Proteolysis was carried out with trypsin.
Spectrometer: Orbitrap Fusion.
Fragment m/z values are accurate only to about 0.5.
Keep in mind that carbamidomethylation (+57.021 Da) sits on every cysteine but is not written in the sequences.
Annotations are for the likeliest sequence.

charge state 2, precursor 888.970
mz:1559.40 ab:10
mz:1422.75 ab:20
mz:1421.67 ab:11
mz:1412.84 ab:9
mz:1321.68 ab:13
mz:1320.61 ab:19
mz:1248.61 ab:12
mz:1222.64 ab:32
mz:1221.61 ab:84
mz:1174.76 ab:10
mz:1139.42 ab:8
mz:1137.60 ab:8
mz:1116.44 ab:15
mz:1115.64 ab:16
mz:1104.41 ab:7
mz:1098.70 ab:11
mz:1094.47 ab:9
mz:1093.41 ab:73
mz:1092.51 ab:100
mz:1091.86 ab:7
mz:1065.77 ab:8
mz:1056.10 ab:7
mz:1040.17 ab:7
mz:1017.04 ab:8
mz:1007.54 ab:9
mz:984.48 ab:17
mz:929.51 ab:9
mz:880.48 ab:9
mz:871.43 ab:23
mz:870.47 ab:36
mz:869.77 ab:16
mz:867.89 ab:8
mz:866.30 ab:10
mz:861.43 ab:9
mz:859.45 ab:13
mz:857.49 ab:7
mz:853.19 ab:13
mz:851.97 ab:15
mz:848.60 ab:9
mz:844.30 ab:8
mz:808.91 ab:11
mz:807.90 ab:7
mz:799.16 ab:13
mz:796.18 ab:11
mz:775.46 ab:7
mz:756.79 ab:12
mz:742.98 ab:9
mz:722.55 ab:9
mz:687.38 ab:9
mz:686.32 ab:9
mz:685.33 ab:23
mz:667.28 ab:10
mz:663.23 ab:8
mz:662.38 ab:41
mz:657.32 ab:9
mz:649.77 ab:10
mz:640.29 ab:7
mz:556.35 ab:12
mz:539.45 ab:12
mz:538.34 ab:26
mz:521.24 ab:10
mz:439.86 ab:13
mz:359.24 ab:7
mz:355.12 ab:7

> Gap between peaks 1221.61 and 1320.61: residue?
Observed difference: 99.00. Matching residue: valine (V). Residue mass: 99.07.

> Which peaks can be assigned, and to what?
662.38 y6; 848.60 y7 +W; 1092.51 y9 +PF; 1221.61 y10 +E; 1320.61 y11 +V; 1421.67 y12 +T; 556.35 b6; 685.33 b7 +E; 929.51 b9 +PF; 1115.64 b10 +W; 1412.84 b13 +PSL; 538.34 b6-H2O; 667.28 b7-H2O; 657.32 a7; 539.45 b6-H2O 13C; 663.23 y6 13C; 686.32 b7 13C; 1093.41 y9 13C; 1222.64 y10 13C; 1321.68 y11 13C

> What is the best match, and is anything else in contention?
AANVTVEPFWPSLFAK
Confidence: 99%